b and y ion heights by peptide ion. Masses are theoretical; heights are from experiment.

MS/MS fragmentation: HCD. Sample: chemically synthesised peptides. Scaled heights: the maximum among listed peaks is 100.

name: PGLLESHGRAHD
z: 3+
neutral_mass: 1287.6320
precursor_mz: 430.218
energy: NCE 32
mz: [134.04,155.08,268.17,271.10,342.14,346.66,390.18,454.70,474.26,498.24,511.24,555.26,567.79,596.30,692.32,779.35,908.40,1021.48]
intensity: [46,55,30,17,7,52,44,39,11,8,61,81,23,100,37,50,53,19]
annotation: ["y1","b2","b3","y2","y3","y6++","y7++","y8++","b9++","y4","y9++","y5","y10++","y11++","y6","y7","y8","y9"]

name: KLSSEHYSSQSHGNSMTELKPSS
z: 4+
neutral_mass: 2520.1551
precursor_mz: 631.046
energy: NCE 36
mz: [106.05,193.08,242.19,290.13,341.68,418.23,423.21,476.89,514.90,531.31,543.91,545.29,682.35,761.40,771.85,798.36,815.37,931.41,995.93]
intensity: [4,11,19,100,11,15,4,4,4,6,8,8,13,6,4,4,4,2,4]
annotation: ["y1","y2","b2","y3","b6++","y4","b7++","b13+++","b14+++","y5","b15+++","b5","b6","y7","b14++","y22+++","b15++","b17++","b18++"]

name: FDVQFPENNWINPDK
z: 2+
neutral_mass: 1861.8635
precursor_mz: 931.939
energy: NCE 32
mz: [147.11,262.14,263.10,359.19,362.17,473.24,490.23,586.32,613.79,637.30,687.33,772.40,886.44,1000.48,1129.53,1226.58,1373.65,1501.71]
intensity: [7,9,61,50,28,42,25,15,12,12,6,9,6,10,7,100,25,2]
annotation: ["y1","y2","b2","y3","b3","y4","b4","y5","y10++","b5","y11++","y6","y7","y8","y9","y10","y11","y12"]

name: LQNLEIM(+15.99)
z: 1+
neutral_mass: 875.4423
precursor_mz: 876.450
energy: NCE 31
mz: [166.05,242.15,279.14,356.19,408.18,469.28,521.26,598.32,635.31,711.40]
intensity: [42,77,58,100,5,29,9,34,4,6]
annotation: ["y1","b2","y2","b3","y3","b4","y4","b5","y5","b6"]

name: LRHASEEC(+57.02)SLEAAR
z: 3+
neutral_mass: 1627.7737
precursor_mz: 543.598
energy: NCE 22
mz: [175.12,239.65,246.16,270.19,280.16,283.16,317.19,323.68,347.69,403.69,407.25,412.21,446.24,468.22,478.29,492.22,532.74,535.74,559.32,565.32,576.25,592.28,611.77,646.35,656.80,680.30,692.32,694.36,727.84,806.38,823.41,935.43,983.44,1064.47,1070.47,1151.50]
intensity: [8,4,10,7,6,7,35,6,24,32,7,68,93,9,13,100,2,71,58,10,7,48,4,88,45,13,11,19,5,49,24,13,6,2,4,2]
annotation: ["y1","b4++","y2","b2","y5++","b5++","y3","y6++","b6++","y7++","b3","b7++","y4","y8++","b4","b8++","y9++","b9++","y5","b5","y10++","b10++","y11++","y6","b11++","y12++","b12++","b6","b13++","y7","b7","y8","b8","y9","b9","y10"]